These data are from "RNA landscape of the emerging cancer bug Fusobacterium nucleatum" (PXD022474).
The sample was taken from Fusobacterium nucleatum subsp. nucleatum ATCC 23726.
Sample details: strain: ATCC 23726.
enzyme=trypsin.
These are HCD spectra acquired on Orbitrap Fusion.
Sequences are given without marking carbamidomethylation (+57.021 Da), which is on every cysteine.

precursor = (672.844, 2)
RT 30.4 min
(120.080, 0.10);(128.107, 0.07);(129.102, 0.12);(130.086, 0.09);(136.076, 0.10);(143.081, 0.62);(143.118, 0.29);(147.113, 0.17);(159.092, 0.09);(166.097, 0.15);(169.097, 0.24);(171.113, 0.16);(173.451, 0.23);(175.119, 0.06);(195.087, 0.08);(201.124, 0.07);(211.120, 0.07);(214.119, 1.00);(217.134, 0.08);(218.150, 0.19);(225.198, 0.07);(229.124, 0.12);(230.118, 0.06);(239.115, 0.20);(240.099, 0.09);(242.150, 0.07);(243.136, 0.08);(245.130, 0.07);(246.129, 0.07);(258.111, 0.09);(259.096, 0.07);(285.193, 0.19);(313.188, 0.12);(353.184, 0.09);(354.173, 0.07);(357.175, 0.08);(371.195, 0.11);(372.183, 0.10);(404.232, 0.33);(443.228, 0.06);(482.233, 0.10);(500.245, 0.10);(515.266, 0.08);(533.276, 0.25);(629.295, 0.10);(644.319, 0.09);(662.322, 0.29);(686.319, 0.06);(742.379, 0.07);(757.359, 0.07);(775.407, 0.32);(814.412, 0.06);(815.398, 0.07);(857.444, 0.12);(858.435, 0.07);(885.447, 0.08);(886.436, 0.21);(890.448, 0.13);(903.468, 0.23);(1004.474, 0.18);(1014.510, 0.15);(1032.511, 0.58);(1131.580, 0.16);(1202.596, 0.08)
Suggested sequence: AAAVEQLEEWAK
Conf.: 99%
Alternative assignments: none found
Mods: none | Share of listed intensity explained: 68% | Bonds covered: 10 of 11 | Species: Fusobacterium nucleatum
Peak annotations: b3 214.12 | b2 143.08 | y8 1032.51 | y3 404.23 | y6 775.41 | internal AV-CO 143.12 | y5 662.32 | y4 533.28 | y7 903.47 | y7-NH3 886.44 | y2 218.15 | a4 285.19 | y1 147.11 | y9 1131.58 | internal AV 171.11 | y8-H2O 1014.51 | y1-H2O 129.10 | b4 313.19 | internal EQL 371.20 | imm. W 159.09 | internal EQ 258.11 | y1-NH3 130.09 | internal EQ-H2O 240.10 | y5-H2O 644.32 | internal EQL-H2O 353.18 | internal LE 243.14 | y10 1202.60 | y4-H2O 515.27 | y7-H2O 885.45 | y2-NH3 201.12 | internal QL 242.15 | internal EE 259.10 | y7-H2O++ 443.23